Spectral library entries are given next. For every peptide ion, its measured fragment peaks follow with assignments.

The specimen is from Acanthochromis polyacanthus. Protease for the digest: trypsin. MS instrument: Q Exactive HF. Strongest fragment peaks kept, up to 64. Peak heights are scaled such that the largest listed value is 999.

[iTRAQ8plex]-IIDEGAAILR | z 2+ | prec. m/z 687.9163
m=104.053 i=172
m=112.087 i=42 "imm(R-NH3)"
m=136.076 i=124
m=139.087 i=243
m=141.093 i=122
m=141.104 i=195
m=143.100 i=442
m=145.110 i=429
m=147.108 i=316
m=149.117 i=176
m=157.097 i=55
m=158.093 i=111 "y1-NH3"
m=161.111 i=206
m=165.118 i=51
m=175.119 i=701 "y1"
m=182.154 i=45
m=186.088 i=45
m=190.127 i=38
m=201.183 i=747
m=203.184 i=60
m=205.191 i=288
m=219.194 i=374
m=221.193 i=42
m=223.201 i=153
m=271.176 i=139 "y2-NH3"
m=288.202 i=50 "y2"
m=304.265 i=60
m=304.300 i=39
m=305.210 i=354 "cleaved tag"
m=384.259 i=48 "y3-NH3"
m=390.300 i=218 "a1"
m=418.295 i=999 "b1"
m=444.169 i=47
m=451.315 i=185
m=531.380 i=259 "b2"
m=557.261 i=59
m=600.380 i=294 "y6"
m=632.426 i=50
m=636.393 i=155
m=646.405 i=174 "b3"
m=670.337 i=41
m=707.429 i=134
m=712.402 i=45 "y7-NH3"
m=729.425 i=622 "y7"
m=832.471 i=38 "b5"
m=844.450 i=334 "y8"
m=852.513 i=57
m=903.505 i=124 "b6"
m=923.549 i=104
m=957.537 i=721 "y9"
m=967.522 i=53
m=974.539 i=164 "b7"
m=994.576 i=43
m=1070.620 i=857
m=1087.606 i=51
m=1108.612 i=51
m=1109.625 i=160
m=1152.649 i=45
m=1156.643 i=162
m=1212.704 i=38
m=1226.702 i=46
m=1230.705 i=67
m=1231.729 i=55
m=1234.700 i=37
How sure: firm, 99%

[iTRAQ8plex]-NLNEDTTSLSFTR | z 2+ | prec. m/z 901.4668
m=112.087 i=71 "imm(R-NH3)"
m=139.087 i=210
m=141.091 i=93
m=141.103 i=197
m=143.100 i=389
m=145.110 i=350
m=147.108 i=329
m=149.117 i=248
m=157.096 i=86
m=158.093 i=86 "y1-NH3"
m=159.104 i=69
m=160.088 i=83
m=161.111 i=199
m=162.095 i=73
m=163.098 i=131
m=165.118 i=103
m=166.102 i=100
m=175.119 i=666 "y1"
m=198.076 i=104
m=201.183 i=999
m=203.184 i=182
m=205.191 i=307
m=219.194 i=590
m=221.194 i=93
m=223.201 i=221
m=259.140 i=129 "y2-NH3"
m=272.172 i=89
m=276.168 i=80 "y2"
m=290.145 i=169
m=305.210 i=250 "cleaved tag"
m=322.237 i=99
m=376.246 i=144
m=391.257 i=72 "a1"
m=418.296 i=154
m=419.253 i=937 "b1"
m=420.240 i=440
m=423.236 i=68 "y3"
m=451.316 i=269
m=504.342 i=173 "a2"
m=510.267 i=129 "y4"
m=532.338 i=255 "b2"
m=533.329 i=108
m=646.380 i=160 "b3"
m=710.385 i=82 "y6"
m=775.422 i=80 "b4"
m=811.433 i=92 "y7"
m=835.444 i=208
m=879.452 i=59
m=890.450 i=198 "b5"
m=892.959 i=96 "p-NH3^2"
m=912.480 i=444 "y8"
m=968.645 i=149
m=991.500 i=68 "b6"
m=1027.507 i=151 "y9"
m=1156.542 i=126 "y10"
m=1253.578 i=68 "y11-NH3"
m=1270.585 i=214 "y11"
m=1281.574 i=60
m=1383.677 i=196 "y12"
m=1385.649 i=75
m=1480.692 i=129
m=1497.713 i=618
m=1583.718 i=76
m=1657.827 i=117
How sure: firm, 99%